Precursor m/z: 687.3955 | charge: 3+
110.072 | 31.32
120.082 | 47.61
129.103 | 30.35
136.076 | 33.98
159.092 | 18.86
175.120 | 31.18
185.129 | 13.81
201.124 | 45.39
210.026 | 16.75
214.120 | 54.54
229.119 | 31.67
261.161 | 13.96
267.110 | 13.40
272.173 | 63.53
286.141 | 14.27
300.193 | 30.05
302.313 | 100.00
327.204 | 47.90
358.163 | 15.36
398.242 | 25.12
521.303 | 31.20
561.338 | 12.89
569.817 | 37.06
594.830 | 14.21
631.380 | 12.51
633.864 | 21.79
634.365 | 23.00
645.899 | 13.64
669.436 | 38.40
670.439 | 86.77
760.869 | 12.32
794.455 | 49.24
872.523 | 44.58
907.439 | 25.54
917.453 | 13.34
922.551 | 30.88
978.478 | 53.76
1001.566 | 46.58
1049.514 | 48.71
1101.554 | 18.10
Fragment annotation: imm H = 110.072, y_1 = 175.120, b_10-H2O++ = 521.303, y_10++ = 569.817, b_11++ = 594.830, y_5 = 631.380, y_11++ = 633.864, y_11++ isotope = 634.365, b_8 = 794.455, y_8 = 872.523, b_9 = 922.551, y_9 = 1001.566
Match: AALGRPLDKHEGALETLLR
Chance of being right: 90%
Not ruled out: n/a
Modified residues: none
Formula: C90H154N28O27
Intensity explained: 28%
Backbone bonds with an ion: 6 of 18
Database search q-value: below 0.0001
Source protein: Programmed cell death 6-interacting protein (PDCD6IP, E1BKM4)
Organism: Bos taurus
Precursor neutral mass: 2059.165 Da

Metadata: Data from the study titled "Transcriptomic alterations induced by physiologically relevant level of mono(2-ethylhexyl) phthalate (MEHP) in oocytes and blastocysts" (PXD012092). This one is from Bos taurus. The sample: material: in vitro matured oocytes (pool of 200). Proteins were digested with trypsin. What were the spectra measured on? Q Exactive.